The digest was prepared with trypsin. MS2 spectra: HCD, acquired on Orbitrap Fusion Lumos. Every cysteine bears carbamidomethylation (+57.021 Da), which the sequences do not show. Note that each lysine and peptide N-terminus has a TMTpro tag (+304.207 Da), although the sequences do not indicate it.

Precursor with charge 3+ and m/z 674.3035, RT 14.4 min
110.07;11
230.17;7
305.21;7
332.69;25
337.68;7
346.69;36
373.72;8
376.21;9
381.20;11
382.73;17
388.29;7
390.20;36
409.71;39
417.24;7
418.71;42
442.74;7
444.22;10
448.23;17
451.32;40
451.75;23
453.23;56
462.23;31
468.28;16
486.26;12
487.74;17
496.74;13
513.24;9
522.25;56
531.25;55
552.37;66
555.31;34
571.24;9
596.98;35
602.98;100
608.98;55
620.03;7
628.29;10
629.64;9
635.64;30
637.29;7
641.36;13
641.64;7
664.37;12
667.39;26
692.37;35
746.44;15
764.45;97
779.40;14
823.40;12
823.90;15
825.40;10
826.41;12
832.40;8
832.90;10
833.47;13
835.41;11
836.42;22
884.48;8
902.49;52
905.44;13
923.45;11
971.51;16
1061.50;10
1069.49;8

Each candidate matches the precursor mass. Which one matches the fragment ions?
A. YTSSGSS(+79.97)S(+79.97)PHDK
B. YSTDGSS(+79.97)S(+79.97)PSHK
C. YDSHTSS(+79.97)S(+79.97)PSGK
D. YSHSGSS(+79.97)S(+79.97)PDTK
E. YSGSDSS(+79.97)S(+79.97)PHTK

(D)

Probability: 90%
Could also be: YSHSGS(+79.97)SS(+79.97)PDTK (prob. 5%)
Matched peaks for the leading candidate:
  110.07 Imm-H
  305.21 tag ion
  337.68 b3-H2O++
  346.69 b3++
  373.72 y4-H2O++
  381.20 b4-H2O++
  382.73 y4++
  390.20 b4++
  409.71 b5-H2O++
  417.24 y5-H3PO4++
  418.71 b5++
  451.32 y1
  453.23 b6-H2O++
  462.23 b6++
  468.28 b1
  496.74 b7-H3PO4++
  552.37 y2
  555.31 b2
  641.64 precursor-H3PO4+++
  664.37 a3
  667.39 y3
  692.37 b3
  746.44 y4-H2O
  764.45 y4
  779.40 b4
  833.47 y5-H3PO4
  836.42 b5
  905.44 b6-H2O
  923.45 b6